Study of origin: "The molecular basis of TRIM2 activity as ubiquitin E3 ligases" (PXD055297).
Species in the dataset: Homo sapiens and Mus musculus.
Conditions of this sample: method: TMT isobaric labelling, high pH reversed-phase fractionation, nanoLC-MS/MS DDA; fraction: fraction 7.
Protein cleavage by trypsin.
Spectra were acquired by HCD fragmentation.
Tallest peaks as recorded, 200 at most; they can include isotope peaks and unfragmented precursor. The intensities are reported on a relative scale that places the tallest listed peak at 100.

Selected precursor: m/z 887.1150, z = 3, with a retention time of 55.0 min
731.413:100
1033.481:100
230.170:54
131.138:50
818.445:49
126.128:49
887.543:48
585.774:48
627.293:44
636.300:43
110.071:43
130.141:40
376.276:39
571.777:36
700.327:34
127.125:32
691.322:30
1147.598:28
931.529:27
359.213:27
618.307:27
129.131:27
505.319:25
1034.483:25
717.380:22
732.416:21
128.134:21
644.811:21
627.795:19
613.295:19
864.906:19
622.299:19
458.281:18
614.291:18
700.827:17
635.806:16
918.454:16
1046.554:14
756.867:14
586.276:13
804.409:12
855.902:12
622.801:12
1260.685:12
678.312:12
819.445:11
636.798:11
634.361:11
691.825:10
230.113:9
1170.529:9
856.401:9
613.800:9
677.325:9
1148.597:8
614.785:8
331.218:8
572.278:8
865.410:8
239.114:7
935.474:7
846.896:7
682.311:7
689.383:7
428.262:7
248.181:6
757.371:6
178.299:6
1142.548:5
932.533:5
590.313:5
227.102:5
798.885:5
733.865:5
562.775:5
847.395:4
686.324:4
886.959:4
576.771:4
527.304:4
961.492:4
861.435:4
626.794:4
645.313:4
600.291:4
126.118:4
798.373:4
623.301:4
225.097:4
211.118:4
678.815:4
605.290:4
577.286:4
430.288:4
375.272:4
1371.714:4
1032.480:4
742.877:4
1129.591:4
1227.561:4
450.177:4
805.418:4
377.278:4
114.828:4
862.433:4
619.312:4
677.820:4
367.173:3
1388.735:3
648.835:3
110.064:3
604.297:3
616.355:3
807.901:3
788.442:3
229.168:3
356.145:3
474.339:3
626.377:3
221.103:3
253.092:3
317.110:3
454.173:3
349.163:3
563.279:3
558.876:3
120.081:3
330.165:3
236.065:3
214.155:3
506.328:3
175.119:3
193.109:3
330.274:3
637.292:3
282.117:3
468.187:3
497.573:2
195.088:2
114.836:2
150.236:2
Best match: (tmt)-EVC(cam)VSGGDHTQLTDLSPEEK(tmt) (99%)
Modified residues: a TMT 6/10/11-plex tag on the N-terminus, carbamidomethylation on C3 and a TMT 6/10/11-plex tag on K20
Chemical formula: C106[13C]8H185N27[15N]2O41S
Error: +0.7 ppm
Backbone bonds with an ion: 19 of 19
Observed mass: 2658.323 Da
Fragment annotation: 110.071 -> immonium H | 126.118 -> tag reporter | 126.128 -> tag reporter | 127.125 -> tag reporter | 128.134 -> tag reporter | 129.131 -> tag reporter | 130.141 -> tag reporter | 131.138 -> tag reporter | 211.118 -> internal-HT-CO | 221.103 -> internal-HT-H2O | 225.097 -> internal-DH-CO | 227.102 -> internal-PE | 230.113 -> internal-TQ | 230.170 -> cleaved tag | 239.114 -> internal-HT | 253.092 -> internal-DH | 317.110 -> internal-SGGD | 330.165 -> internal-LTD | 331.218 -> a1 | 349.163 -> internal-HTQ-H2O | 356.145 -> internal-PEE | 359.213 -> b1 | 367.173 -> internal-HTQ | 376.276 -> y1 | 377.278 -> y1+i | 430.288 -> a2 | 458.281 -> b2 | 505.319 -> y2 | 576.771 -> b9-H2O^2 | 585.774 -> b9^2 | 586.276 -> b9^2+i | 590.313 -> a3 | 616.355 -> y3-H2O | 618.307 -> b3 | 619.312 -> b3+i | 627.293 -> b10-H2O^2 | 627.795 -> b10-H2O^2+i | 634.361 -> y3 | 636.300 -> b10^2 | 636.798 -> b10^2+i | 689.383 -> a4 | 691.322 -> b11-H2O^2 | 691.825 -> b11-H2O^2+i | 700.327 -> b11^2 | 700.827 -> b11^2+i | 717.380 -> b4 | 731.413 -> y4 | 732.416 -> y4+i | 756.867 -> b12^2 | 757.371 -> b12^2+i | 798.885 -> b13-NH3^2 | 804.409 -> b5 | 805.418 -> b5+i | 818.445 -> y5 | 819.445 -> y5+i | 855.902 -> b14-H2O^2 | 856.401 -> b14-H2O^2+i | 861.435 -> b6 | 862.433 -> b6+i | 864.906 -> b14^2 | 865.410 -> b14^2+i | 918.454 -> b7 | 931.529 -> y6 | 932.533 -> y6+i | 1033.481 -> b8 | 1034.483 -> b8+i | 1046.554 -> y7 | 1129.591 -> y8-H2O | 1147.598 -> y8 | 1148.597 -> y8+i | 1260.685 -> y9 | 1371.714 -> y10-NH3 | 1388.735 -> y10